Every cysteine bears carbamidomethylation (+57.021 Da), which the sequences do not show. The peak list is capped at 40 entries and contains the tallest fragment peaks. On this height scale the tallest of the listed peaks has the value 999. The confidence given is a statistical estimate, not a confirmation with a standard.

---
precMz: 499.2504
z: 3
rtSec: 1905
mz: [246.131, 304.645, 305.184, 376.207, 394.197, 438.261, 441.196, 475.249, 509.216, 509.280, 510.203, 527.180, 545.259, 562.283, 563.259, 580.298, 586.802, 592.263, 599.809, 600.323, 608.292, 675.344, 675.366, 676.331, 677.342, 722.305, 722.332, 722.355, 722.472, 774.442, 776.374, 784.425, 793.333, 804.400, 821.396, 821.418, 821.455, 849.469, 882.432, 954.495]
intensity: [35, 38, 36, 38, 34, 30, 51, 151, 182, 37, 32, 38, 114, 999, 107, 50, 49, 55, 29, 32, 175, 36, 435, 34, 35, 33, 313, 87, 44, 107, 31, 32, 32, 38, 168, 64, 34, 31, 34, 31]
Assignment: AHNADVNVISWNR - 99%
Modifications: none
Calculated mass: 1494.7328 Da
Precursor error: -2.3 ppm
Intensity explained: 68%
Backbone bonds with an ion: 6 of 12
Observed mass: 1494.729 Da
Peak identities: 475.249 y(3)+, 562.283 y(4)+, 675.366 y(5)+, 774.442 y(6)+, 509.216 b(5)+, 608.292 b(6)+, 304.645 b(6)++, 722.332 b(7)+, 821.396 b(8)+, 545.259 y(4)-NH3+

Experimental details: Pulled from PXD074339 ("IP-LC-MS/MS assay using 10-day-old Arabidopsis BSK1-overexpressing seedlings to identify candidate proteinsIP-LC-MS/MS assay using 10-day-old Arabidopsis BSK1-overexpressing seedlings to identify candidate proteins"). Organism(s): Arabidopsis thaliana. Sample details: material: seedlings; time: 10 days; extract: anti-GFP immunoprecipitation. Enzyme: trypsin. Note that the data were acquired on timsTOF Pro with CID fragmentation.